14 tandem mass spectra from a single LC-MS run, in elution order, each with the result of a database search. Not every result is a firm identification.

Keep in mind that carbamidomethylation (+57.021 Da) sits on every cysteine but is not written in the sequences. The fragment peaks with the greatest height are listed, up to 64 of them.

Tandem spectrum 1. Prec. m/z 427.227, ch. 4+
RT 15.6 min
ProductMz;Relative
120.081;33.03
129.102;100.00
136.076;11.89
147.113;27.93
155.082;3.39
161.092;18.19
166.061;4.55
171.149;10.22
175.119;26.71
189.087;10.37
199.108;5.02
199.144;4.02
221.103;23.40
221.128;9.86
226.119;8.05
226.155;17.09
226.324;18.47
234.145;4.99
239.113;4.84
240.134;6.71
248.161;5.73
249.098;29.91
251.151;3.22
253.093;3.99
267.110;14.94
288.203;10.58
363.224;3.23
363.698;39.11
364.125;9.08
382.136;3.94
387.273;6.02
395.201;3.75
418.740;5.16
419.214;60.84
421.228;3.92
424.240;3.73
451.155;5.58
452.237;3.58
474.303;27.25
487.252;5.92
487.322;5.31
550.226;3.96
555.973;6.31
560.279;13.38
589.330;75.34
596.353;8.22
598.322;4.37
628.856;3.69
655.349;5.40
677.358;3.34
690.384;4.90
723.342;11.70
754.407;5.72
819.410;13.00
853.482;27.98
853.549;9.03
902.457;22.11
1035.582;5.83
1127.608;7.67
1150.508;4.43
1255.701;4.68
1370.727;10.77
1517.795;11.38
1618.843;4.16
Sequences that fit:
  STFDKPKPDGEQKTK - fairly confident, 90%
Calculated monoisotopic mass: 1704.8683 Da
Share of listed intensity explained: 30%
Measured neutral mass: 1704.879 Da
Marked peaks:
120.081 imm F
129.102 y1-H2O
147.113 y1
161.092 a2
189.087 b2
248.161 y2
677.358 y12-NH3++
690.384 y6
902.457 y8
1127.608 y10
1255.701 y11
1370.727 y12
1517.795 y13
1618.843 y14
Another precursor seems to contribute: EHDSVLR/2 at m/z 428.22, with y1 175.119, b2 267.110, y2 288.203, b3 382.136, y3 387.273, y4 474.303, y5 589.330

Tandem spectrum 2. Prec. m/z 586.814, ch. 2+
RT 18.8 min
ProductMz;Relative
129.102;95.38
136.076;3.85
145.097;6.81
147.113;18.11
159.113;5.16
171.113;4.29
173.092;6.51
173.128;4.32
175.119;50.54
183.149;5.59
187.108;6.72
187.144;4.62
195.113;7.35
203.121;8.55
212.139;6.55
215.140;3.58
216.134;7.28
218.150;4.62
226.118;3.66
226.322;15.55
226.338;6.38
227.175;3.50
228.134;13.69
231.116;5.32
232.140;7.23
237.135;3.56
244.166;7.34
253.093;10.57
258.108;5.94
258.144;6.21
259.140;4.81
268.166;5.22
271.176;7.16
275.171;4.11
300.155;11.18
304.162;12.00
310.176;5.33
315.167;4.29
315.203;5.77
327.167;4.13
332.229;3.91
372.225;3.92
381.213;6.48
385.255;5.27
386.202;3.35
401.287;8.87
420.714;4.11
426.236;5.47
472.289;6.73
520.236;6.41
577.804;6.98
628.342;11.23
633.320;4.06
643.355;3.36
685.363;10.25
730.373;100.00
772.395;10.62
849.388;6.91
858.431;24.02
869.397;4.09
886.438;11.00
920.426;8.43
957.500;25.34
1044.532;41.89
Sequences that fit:
  KSVQPISEER - fairly confident, 90%
Calculated monoisotopic mass: 1171.6197 Da
Share of listed intensity explained: 44%
Measured neutral mass: 1171.613 Da
Marked peaks:
159.113 int. SV-CO
175.119 y1
187.108 int. SV
216.134 b2
226.118 int. QP
228.134 int. VQ
304.162 y2
315.167 int. SVQ
315.203 b3
420.714 y7-H2O++
426.236 b4-NH3
520.236 y4
633.320 y5
730.373 y6
858.431 y7
957.500 y8
1044.532 y9

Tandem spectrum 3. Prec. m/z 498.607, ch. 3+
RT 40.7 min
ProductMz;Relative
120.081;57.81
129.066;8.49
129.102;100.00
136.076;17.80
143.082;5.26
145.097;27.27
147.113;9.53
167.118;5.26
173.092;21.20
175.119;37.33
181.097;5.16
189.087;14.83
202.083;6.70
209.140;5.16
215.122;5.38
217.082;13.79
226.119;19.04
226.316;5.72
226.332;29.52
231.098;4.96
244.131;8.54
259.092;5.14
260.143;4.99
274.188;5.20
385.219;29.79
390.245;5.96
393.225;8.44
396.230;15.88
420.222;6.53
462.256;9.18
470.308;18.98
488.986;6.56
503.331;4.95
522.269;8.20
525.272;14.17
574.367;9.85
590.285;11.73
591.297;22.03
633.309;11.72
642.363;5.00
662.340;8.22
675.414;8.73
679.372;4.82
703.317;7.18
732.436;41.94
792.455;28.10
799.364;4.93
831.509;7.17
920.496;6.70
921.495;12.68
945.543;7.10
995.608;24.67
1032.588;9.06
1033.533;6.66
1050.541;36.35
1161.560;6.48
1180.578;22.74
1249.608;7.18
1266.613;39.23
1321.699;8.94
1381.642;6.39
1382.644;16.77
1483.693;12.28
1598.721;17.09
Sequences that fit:
  ATAAFSNVGTAISRK - confident, 99%
Calculated monoisotopic mass: 1492.7998 Da
Share of listed intensity explained: 35%
Measured neutral mass: 1492.799 Da
Marked peaks:
120.081 imm F
129.102 y1-H2O
145.097 a2
147.113 y1
173.092 b2
226.119 b3-H2O
244.131 b3
390.245 y3
503.331 y4
574.367 y5
675.414 y6
732.436 y7
831.509 y8
945.543 y9
1032.588 y10

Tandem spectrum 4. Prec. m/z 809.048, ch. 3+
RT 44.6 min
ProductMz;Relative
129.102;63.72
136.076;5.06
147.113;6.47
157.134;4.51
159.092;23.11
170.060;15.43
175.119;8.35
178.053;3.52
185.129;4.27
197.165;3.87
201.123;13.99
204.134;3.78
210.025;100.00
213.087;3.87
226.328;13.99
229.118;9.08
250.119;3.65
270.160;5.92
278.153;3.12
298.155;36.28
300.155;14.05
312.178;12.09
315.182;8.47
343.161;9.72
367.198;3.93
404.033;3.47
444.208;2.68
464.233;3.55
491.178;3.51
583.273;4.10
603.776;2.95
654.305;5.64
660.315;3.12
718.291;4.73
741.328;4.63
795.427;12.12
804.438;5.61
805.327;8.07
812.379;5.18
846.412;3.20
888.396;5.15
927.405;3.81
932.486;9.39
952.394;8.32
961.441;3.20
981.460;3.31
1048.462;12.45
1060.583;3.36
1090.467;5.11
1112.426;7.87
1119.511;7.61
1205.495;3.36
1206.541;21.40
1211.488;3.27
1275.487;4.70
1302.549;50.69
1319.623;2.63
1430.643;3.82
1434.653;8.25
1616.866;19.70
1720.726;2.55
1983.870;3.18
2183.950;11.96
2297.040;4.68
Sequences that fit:
  KIAELEEERSQGSTSNSDWMK - fairly confident, 90%
Calculated monoisotopic mass: 2424.1227 Da
Share of listed intensity explained: 20%
Measured neutral mass: 2424.122 Da
Marked peaks:
129.102 y1-H2O
147.113 y1
159.092 imm W
278.153 y2
464.233 y3
795.427 b7-H2O
981.460 b18++
1983.870 y17
2183.950 y19
2297.040 y20
Another precursor seems to contribute: WKPDYDSAASEYGK/2 at m/z 808.86, with y2 204.134, b2 315.182, y3 367.198, y5 583.273, y6 654.305, y8 812.379, y9 927.405, y10 1090.467, y11 1205.495, y12 1302.549, y13 1430.643

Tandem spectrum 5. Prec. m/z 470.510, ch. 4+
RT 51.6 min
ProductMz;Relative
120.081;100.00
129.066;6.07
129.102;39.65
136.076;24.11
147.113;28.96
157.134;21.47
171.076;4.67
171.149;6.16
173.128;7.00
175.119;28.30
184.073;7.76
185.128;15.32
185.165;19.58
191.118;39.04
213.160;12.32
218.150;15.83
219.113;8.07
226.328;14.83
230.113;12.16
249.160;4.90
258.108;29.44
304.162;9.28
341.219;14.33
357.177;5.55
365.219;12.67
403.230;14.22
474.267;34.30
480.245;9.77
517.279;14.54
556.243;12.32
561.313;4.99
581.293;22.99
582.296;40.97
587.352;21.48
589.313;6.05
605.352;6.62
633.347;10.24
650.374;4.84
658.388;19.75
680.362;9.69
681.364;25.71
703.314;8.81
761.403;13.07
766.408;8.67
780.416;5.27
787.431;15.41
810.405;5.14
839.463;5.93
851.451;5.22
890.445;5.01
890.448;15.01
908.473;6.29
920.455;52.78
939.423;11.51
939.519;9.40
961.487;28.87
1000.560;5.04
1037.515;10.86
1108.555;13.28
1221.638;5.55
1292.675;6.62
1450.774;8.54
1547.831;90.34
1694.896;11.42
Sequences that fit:
  IAFPLREHQEALAVER - confident, 99%
Calculated monoisotopic mass: 1878.0112 Da
Share of listed intensity explained: 51%
Measured neutral mass: 1878.011 Da
Marked peaks:
120.081 imm F
157.134 a2
175.119 y1
185.128 b2
191.118 int. AF-CO
219.113 int. AF
230.113 int. QE-CO
258.108 int. QE
304.162 y2
403.230 y3
474.267 y4
582.296 y10-H2O++
587.352 y5
589.313 y15+++
633.347 int. PLREH
658.388 y6
761.403 int. PLREHQ
787.431 y7
1221.638 b10
1292.675 b11
1450.774 y12
1547.831 y13
1694.896 y14

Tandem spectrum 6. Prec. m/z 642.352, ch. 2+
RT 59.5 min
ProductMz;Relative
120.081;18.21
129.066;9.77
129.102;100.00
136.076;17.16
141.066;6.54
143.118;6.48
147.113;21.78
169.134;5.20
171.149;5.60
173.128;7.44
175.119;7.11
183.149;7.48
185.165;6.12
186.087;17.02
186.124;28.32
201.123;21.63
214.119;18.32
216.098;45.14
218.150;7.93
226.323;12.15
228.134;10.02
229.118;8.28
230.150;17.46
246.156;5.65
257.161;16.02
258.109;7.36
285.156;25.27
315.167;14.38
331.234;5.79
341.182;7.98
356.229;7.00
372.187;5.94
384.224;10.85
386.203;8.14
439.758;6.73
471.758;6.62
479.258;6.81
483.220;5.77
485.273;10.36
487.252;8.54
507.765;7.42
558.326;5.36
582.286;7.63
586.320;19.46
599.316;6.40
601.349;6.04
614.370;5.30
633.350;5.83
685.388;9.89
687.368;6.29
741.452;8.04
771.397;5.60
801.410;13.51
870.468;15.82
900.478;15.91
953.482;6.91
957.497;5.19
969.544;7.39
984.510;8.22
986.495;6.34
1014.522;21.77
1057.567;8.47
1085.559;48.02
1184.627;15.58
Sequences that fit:
  EVLHM[Oxidation]LVDLAK - fairly confident, 90%
Calculated monoisotopic mass: 1282.6955 Da
Share of listed intensity explained: 25%
Measured neutral mass: 1282.689 Da
Marked peaks:
129.102 y1-H2O
147.113 y1
201.123 a2
218.150 y2
229.118 b2
331.234 y3
439.758 y8-CH4SO++
471.758 y8++
479.258 b4
633.350 p-H2O++
741.452 y7-CH4SO
953.482 b8

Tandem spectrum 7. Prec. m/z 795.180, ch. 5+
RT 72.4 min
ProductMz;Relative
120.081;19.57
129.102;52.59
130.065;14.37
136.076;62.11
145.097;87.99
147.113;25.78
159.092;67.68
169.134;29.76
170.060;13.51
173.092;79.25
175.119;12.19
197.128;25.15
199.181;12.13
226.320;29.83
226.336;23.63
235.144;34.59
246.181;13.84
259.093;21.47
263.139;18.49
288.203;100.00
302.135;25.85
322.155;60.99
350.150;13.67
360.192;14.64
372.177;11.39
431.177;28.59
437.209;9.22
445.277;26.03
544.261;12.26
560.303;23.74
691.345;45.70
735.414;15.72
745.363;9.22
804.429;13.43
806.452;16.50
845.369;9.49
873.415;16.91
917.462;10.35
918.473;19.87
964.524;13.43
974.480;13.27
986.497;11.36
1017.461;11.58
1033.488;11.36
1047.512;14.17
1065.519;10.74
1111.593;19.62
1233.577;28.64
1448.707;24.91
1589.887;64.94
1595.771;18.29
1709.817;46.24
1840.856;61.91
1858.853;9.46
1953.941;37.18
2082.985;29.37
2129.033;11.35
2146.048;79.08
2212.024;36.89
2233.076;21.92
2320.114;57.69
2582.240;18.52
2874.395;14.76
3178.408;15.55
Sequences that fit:
  WYNGTDNKNTPVYVSSPTWENHNGVFSAAGFKDIR - fairly confident, 90%
Calculated monoisotopic mass: 3970.8663 Da
Share of listed intensity explained: 34%
Measured neutral mass: 3970.864 Da
Marked peaks:
120.081 imm F
136.076 imm Y
159.092 imm W
175.119 y1
288.203 y2
322.155 a2
350.150 b2
360.192 int. PVY
735.414 y6
806.452 y7
964.524 y9
974.480 y17++
1111.593 y10
2129.033 y19-NH3
2146.048 y19
2233.076 y20
2320.114 y21
2582.240 y23

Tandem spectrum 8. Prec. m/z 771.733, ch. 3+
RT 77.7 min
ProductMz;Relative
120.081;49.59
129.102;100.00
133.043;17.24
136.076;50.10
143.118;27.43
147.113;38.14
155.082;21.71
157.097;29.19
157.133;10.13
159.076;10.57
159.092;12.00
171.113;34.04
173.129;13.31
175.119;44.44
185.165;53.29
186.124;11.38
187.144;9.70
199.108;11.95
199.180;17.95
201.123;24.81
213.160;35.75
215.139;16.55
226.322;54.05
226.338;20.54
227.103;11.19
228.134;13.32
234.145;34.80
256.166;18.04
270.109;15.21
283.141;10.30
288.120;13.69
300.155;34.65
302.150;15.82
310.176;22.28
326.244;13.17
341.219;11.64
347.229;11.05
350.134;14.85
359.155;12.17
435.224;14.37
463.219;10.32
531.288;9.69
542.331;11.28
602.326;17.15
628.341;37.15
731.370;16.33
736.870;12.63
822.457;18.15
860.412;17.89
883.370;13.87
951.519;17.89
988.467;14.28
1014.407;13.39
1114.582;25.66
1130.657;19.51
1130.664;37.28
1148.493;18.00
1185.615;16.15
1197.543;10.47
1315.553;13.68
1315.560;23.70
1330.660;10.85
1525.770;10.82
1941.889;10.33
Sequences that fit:
  LVLLNLQGNSLCQEEGIQER - fairly confident, 90%
Calculated monoisotopic mass: 2312.1794 Da
Share of listed intensity explained: 18%
Measured neutral mass: 2312.177 Da
Marked peaks:
133.043 imm C(cam)
175.119 y1
185.165 a2
213.160 b2
326.244 b3
602.326 y5
731.370 y6
860.412 y7
988.467 y8
1148.493 y9

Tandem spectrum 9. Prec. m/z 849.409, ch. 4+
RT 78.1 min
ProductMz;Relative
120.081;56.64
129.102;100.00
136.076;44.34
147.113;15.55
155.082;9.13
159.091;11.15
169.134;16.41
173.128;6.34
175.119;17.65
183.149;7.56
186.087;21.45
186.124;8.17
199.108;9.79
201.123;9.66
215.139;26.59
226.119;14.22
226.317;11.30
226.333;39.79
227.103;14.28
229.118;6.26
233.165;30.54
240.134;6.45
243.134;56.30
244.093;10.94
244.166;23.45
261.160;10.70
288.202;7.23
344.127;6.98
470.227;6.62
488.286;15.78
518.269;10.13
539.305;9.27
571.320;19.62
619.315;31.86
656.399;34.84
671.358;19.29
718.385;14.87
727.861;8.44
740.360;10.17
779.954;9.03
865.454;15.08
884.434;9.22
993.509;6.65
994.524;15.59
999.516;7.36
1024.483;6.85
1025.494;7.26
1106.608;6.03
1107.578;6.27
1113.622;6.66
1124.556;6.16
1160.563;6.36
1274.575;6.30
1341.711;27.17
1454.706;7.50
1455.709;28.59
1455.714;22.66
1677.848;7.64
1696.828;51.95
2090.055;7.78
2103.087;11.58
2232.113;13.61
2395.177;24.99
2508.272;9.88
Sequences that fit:
  FLEDQIPQHPETTPSENYYAYHFVPFPK - tentative, 60%
Measured neutral mass: 3393.607 Da
Marked peaks:
120.081 imm F
129.102 y1-H2O
136.076 imm Y
147.113 y1
233.165 a2
244.166 y2
261.160 b2
488.286 y4

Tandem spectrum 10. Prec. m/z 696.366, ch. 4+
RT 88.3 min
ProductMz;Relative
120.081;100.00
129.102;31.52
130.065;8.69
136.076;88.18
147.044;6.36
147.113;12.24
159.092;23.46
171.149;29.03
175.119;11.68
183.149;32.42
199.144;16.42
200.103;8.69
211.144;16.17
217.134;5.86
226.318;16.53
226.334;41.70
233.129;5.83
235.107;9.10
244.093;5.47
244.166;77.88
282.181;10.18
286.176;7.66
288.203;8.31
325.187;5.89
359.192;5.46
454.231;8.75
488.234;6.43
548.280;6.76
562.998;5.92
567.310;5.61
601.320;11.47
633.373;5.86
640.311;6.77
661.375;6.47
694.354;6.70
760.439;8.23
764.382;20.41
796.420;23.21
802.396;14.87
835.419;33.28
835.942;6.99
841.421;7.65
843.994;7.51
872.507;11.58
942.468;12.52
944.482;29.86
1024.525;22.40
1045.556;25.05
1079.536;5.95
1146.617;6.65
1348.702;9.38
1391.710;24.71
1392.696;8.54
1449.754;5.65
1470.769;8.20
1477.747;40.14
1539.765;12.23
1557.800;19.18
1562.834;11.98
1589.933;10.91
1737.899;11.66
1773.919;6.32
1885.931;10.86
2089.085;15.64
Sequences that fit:
  VVSMDKNLHPLNELFPLAYIEDPK - confident, 99%
Calculated monoisotopic mass: 2781.4411 Da
Share of listed intensity explained: 60%
Measured neutral mass: 2781.435 Da
Marked peaks:
120.081 imm F
129.102 y1-H2O
136.076 imm Y
147.113 y1
171.149 a2
183.149 int. PL-CO
199.144 b2
211.144 int. PL
235.107 int. AY
244.093 int. NE
244.166 y2
282.181 int. PLA
286.176 b3
325.187 int. PLN
359.192 y3
454.231 int. PLNE
488.234 y4
567.310 int. PLNEL
601.320 y5
764.382 y6
835.419 y7
1024.525 b9
1045.556 y9
1348.702 b12
1449.754 a13
1477.747 b13
1737.899 b15
Another precursor seems to contribute: YPIEHGIITNWDDM[Oxidation]EKIWHHTFYNELR/5 at m/z 695.53, with y1 175.119, y2 288.203, b5 640.311, y5 694.354, y6 841.421, y7 942.468

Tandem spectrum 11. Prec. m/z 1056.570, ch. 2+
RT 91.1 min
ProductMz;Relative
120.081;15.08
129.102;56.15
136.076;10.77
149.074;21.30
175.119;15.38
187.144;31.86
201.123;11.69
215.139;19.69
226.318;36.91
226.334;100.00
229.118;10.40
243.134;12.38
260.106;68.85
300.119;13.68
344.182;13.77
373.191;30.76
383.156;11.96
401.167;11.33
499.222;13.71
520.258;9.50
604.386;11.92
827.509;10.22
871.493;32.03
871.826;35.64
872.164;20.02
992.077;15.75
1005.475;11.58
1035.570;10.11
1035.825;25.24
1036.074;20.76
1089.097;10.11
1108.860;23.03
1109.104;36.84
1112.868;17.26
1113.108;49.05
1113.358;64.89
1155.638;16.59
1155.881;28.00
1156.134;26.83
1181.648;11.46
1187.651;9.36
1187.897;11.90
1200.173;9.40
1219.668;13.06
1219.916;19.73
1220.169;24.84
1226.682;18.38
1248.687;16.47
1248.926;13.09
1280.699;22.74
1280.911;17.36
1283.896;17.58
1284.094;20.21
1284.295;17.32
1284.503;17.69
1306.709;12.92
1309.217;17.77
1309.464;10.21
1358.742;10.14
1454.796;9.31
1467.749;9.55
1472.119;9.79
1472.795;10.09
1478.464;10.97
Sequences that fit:
  VIESTQDLGNDLAGVLALQR - tentative, 60%
Measured neutral mass: 2111.125 Da
Marked peaks:
175.119 y1
827.509 y8
1226.682 y12
1454.796 y14

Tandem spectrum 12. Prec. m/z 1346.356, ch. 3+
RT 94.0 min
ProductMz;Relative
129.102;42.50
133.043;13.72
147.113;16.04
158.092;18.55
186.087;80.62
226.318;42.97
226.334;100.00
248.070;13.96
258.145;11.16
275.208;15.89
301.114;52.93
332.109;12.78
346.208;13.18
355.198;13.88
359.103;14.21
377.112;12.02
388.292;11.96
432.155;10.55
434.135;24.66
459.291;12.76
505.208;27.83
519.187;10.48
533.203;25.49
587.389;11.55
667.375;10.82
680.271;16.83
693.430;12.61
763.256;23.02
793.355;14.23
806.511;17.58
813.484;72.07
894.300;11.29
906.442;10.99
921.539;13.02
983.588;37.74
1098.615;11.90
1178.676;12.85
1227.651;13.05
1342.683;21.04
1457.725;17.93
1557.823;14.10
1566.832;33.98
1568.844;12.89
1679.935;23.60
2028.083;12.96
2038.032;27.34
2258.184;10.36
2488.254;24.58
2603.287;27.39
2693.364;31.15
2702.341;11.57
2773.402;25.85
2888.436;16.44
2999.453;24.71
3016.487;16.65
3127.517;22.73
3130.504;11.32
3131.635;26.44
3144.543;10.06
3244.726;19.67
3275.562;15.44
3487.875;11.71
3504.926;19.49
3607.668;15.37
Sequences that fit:
  CSEGVFLLTTTPRPVIVEPLEQLDDEDGLPEKLAQK - fairly confident, 90%
Calculated monoisotopic mass: 4036.0715 Da
Share of listed intensity explained: 42%
Measured neutral mass: 4036.046 Da
Marked peaks:
129.102 y1-H2O
133.043 a1
147.113 y1
248.070 b2
258.145 y2-NH3
346.208 y3
355.198 int. PEK
359.103 b3-H2O
377.112 b3
434.135 b4
459.291 y4
505.208 a5
533.203 b5
587.389 y5
667.375 int. PEKLAQ
680.271 b6
793.355 b7
813.484 y7
906.442 b8
983.588 y9
1098.615 y10
1227.651 y11
1342.683 y12
1457.725 y13
1557.823 y28-NH3++
2038.032 y18
3131.635 y28
3244.726 y29
3487.875 y31-NH3

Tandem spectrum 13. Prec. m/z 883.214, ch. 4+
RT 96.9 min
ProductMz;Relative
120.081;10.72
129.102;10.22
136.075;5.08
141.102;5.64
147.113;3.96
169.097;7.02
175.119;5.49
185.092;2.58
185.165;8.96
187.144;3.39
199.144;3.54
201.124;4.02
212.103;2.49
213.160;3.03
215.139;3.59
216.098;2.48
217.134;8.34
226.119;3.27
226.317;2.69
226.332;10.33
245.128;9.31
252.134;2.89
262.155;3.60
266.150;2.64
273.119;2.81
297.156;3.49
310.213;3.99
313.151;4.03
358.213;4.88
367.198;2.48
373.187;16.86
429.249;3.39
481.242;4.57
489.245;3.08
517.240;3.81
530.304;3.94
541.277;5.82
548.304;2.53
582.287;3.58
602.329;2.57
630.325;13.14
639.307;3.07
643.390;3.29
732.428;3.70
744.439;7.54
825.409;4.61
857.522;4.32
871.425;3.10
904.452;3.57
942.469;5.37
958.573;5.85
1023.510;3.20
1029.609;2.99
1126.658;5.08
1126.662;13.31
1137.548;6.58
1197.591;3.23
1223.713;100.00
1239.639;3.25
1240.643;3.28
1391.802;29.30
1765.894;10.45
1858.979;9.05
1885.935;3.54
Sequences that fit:
  ASNPFLPSGAPATGPSVTNPFQPAPPATLTLNQLR - fairly confident, 90%
Calculated monoisotopic mass: 3528.8365 Da
Share of listed intensity explained: 69%
Measured neutral mass: 3528.827 Da
Marked peaks:
120.081 imm F
141.102 int. AP-CO
169.097 int. AP
175.119 y1
185.092 int. PS
187.144 int. TL-CO
201.124 int. VT
212.103 int. NP
215.139 int. TL
216.098 int. TN
217.134 int. PF-CO
226.119 int. QP
245.128 int. PF
266.150 int. PAP
273.119 b3
297.156 int. QPA
313.151 int. TNP
358.213 int. PFL
367.198 int. PPAT
373.187 int. PFQ
481.242 int. PSGAPA
489.245 a5
517.240 b5
530.304 y4
541.277 int. PFQPA
602.329 a6
630.325 b6
643.390 y5
744.439 y6
857.522 y7
871.425 b9
942.469 b10
958.573 y8
1029.609 y9
1126.658 y10
1223.713 y11
1391.802 y13

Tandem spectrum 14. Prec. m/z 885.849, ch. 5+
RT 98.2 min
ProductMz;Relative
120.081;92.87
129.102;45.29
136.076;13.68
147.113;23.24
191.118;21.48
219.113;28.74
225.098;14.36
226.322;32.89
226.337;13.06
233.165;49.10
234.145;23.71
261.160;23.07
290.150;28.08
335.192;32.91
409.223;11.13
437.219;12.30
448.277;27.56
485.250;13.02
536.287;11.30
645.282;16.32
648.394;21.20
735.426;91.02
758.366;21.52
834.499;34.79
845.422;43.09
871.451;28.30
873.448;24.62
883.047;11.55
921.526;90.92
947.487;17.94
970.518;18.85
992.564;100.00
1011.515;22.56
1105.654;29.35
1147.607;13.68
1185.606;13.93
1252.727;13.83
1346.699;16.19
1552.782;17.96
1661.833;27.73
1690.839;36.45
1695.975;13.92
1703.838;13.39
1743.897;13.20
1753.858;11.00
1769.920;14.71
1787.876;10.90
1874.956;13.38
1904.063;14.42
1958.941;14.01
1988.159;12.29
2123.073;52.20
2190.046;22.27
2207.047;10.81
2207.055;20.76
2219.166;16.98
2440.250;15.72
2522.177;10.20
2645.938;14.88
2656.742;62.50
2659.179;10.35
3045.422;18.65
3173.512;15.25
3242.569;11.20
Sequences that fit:
  FLSHCLLVTLACHHPGDFTPAM[Oxidation]HASLDKFLASVSTVLTSK - confident, 99%
Calculated monoisotopic mass: 4424.2120 Da
Share of listed intensity explained: 62%
Measured neutral mass: 4424.209 Da
Marked peaks:
120.081 imm F
129.102 y1-H2O
147.113 y1
225.098 int. SH
233.165 a2
234.145 y2
261.160 b2
335.192 y3
409.223 int. HASL
448.277 y4
485.250 b4
536.287 b9++
645.282 b5
648.394 y6
735.426 y7
758.366 b6
834.499 y8
845.422 b14++
871.451 b7
921.526 y9
970.518 b8
992.564 y10
1105.654 y11
1185.606 y33+++
1252.727 y12
1552.782 b13
1904.063 y18
1958.941 b17
2207.055 b19
2219.166 y21
2522.177 b22
3045.422 b27
3173.512 b28
Another precursor seems to contribute: AFAFVTFADDKVAQSLCGEDLIIK/3 at m/z 886.79, with b2 219.113, b3 290.150, b4 437.219, y8 947.487, y10 1147.607, y12 1346.699, y17 1874.956, y19 2123.073, y22 2440.250

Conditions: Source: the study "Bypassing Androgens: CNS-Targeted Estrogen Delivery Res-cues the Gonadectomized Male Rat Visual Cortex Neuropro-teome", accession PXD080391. Organism(s): Rattus norvegicus. The study asks how androgen deprivation by orchiectomy changes the visual cortex proteome of male Brown Norway rats. It also tests whether brain-targeted estradiol delivery from DHED prodrug eye drops reverses these changes. The discovery comparison is intact (naive) versus orchiectomized rats, n=5 each; a second set compares orchiectomized rats given DHED or vehicle eye drops for 21 days. Experimental condition: strain: Brown Norway; material: visual cortex; treatment: orchiectomy. The protease used was trypsin. What were the spectra measured on? Orbitrap Exploris 480.